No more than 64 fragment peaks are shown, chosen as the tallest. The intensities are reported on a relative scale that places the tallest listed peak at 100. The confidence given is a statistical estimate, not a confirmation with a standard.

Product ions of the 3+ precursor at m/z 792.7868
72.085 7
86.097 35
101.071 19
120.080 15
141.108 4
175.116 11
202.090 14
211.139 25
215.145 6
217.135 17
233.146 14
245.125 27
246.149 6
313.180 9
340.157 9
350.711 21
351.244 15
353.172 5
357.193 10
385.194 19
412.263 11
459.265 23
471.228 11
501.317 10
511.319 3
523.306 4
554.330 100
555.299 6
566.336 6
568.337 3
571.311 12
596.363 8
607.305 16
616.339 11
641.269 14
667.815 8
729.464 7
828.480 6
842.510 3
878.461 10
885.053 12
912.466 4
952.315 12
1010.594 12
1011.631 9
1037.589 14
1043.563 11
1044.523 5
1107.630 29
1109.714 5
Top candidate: MLITLQQGASILPPALLDNLVR
Match confidence: high, 90%
Modifications: none; Calculated monoisotopic mass: 2375.3610 Da; Share of listed intensity explained: 46%; Bond coverage: 10 of 21; Species: Apis mellifera; Neutral mass: 2375.339 Da
Peak identities:
72.085 7 unassigned
86.097 35 Imm-L/I
101.071 19 Imm-Q
120.080 15 unassigned
141.108 4 unassigned
175.116 11 y1
202.090 14 unassigned
211.139 25 unassigned
215.145 6 unassigned
217.135 17 a2
233.146 14 unassigned
245.125 27 b2
246.149 6 unassigned
313.180 9 unassigned
340.157 9 unassigned
350.711 21 unassigned
351.244 15 unassigned
353.172 5 unassigned
357.193 10 unassigned
385.194 19 unassigned
412.263 11 unassigned
459.265 23 b4
471.228 11 unassigned
501.317 10 y4
511.319 3 unassigned
523.306 4 unassigned
554.330 100 y10++
555.299 6 unassigned
566.336 6 unassigned
568.337 3 unassigned
571.311 12 unassigned
596.363 8 unassigned
607.305 16 unassigned
616.339 11 y5
641.269 14 unassigned
667.815 8 unassigned
729.464 7 unassigned
828.480 6 b7
842.510 3 y7
878.461 10 unassigned
885.053 12 unassigned
912.466 4 unassigned
952.315 12 unassigned
1010.594 12 y9
1011.631 9 unassigned
1037.589 14 unassigned
1043.563 11 b10
1044.523 5 unassigned
1107.630 29 y10
1109.714 5 unassigned

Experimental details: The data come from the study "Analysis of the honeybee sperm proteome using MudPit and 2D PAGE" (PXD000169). Sample source (organism): Apis mellifera. The study catalogues the proteins of honeybee sperm. Sperm was separated from seminal fluid of pooled ejaculates from sexually mature males and analysed by 2D PAGE with LC-MS of spots and by gel-free MudPIT. Sample details: material: sperm; time: adult male, 2-3 weeks after emergence; method: MudPIT, strong cation exchange then C18, Agilent QTOF. The protease here was trypsin.